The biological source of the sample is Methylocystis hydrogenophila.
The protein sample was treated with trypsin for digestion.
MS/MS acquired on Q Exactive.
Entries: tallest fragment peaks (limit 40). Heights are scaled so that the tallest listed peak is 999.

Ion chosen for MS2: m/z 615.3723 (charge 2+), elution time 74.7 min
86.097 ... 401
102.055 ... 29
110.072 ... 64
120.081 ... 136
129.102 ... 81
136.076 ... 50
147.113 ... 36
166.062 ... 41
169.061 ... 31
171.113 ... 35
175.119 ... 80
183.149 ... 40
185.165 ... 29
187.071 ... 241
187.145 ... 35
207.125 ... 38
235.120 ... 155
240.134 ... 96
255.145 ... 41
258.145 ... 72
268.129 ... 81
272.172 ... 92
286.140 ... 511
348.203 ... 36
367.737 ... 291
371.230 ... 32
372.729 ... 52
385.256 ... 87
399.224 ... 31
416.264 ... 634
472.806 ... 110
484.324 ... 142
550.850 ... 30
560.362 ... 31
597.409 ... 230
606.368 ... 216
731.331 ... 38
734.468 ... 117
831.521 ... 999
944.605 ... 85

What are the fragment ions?
m/z 175.119: y1+
m/z 272.172: y2+
m/z 385.256: y3+
m/z 484.324: y4+
m/z 597.409: y5+
m/z 734.468: y6+
m/z 367.737: y6++
m/z 831.521: y7+
m/z 416.264: y7++
m/z 944.605: y8+
m/z 472.806: y8++
m/z 550.850: y10++
m/z 187.071: b2+
m/z 286.140: b3+
m/z 399.224: b4+
m/z 255.145: y2-NH3+
m/z 169.061: b2-H2O+
m/z 268.129: b3-H2O+
m/z 102.055: a1+
m/z 258.145: a3+
m/z 371.230: a4+
m/z 606.368: prec-H2O++
m/z 207.125: int(PH-CO)
m/z 235.120: int(PH)
m/z 348.203: int(LPH)
m/z 86.097: imm L/I
m/z 110.072: imm H

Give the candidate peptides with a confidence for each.
EGVLPHLVLPR (0.99)